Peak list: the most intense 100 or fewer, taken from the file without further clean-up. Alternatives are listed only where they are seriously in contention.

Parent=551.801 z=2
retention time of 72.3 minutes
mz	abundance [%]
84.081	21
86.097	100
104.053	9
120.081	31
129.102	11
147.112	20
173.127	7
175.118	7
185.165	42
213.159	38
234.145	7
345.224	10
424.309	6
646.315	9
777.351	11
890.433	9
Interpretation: VLLMGEDIGR
Est. probability: 0.99
Formula: C47H83N13O15S | Monoisotopic mass: 1101.5852 Da | Intensity explained: 70% | Bond coverage: 5 of 9 | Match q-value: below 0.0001 | Order not fixed by the main ion series: V1-L2, G5-D7, I8-G9
What each peak is:
m/z 86.097: immonium L/I
m/z 104.053: immonium M
m/z 175.118: y1
m/z 185.165: a2
m/z 213.159: b2
m/z 345.224: y3
m/z 646.315: y6
m/z 777.351: y7
m/z 890.433: y8

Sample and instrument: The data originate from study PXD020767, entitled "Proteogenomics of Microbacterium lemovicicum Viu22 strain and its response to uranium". Sample origin: Microbacterium sp. LEw-1055. Sample details: strain: Viu22. Proteins were subjected to digestion with trypsin. The instrument in this experiment was Q Exactive HF.